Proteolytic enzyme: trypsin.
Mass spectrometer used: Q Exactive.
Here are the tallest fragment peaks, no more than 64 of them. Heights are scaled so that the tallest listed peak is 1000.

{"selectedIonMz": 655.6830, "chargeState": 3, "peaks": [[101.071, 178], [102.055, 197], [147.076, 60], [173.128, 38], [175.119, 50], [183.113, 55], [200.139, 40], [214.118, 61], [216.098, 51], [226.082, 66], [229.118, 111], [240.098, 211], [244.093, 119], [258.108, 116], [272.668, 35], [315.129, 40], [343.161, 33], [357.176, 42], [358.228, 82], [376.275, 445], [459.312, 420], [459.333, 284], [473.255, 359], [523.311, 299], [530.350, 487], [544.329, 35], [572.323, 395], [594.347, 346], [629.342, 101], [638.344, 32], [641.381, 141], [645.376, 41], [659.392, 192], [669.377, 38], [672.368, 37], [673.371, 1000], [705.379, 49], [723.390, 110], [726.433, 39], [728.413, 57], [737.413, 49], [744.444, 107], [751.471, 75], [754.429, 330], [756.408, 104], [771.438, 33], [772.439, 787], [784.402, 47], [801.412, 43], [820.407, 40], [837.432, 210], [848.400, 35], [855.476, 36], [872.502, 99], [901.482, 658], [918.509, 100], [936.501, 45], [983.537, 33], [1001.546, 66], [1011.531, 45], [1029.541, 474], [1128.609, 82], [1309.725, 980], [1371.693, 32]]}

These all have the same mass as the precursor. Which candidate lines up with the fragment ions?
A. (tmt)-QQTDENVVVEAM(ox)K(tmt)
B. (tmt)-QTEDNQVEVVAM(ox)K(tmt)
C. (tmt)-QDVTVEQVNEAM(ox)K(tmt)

Answer: C ((tmt)-QDVTVEQVNEAM(ox)K(tmt)). The b and y ions that match come to 6 for A, 5 for B and 15 for C.

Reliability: high, 99%
Fragment matches:
673.371  b4
772.439  b5
901.482  b6
530.350  y3-CH4SO
1029.541  b7
376.275  y1
459.312  y2-CH4SO
572.323  b3
473.255  b2
594.347  y3
754.429  b5-H2O
523.311  y2
240.098  internal EQ-H2O
837.432  y5
102.055  E immonium
659.392  y4-CH4SO
101.071  Q immonium
244.093  internal NE
258.108  internal EQ
229.118  internal VE
723.390  y4
744.444  a5
872.502  y6-CH4SO
358.228  b1
1128.609  b8
1001.546  a7
226.082  internal NE-H2O
214.118  internal VN
216.098  internal NE-CO
705.379  y4-H2O
936.501  y6
1011.531  b7-H2O
357.176  internal VEQ
645.376  a4
315.129  internal NEA
820.407  y5-NH3
544.329  a3
343.161  internal VNE
1371.693  b10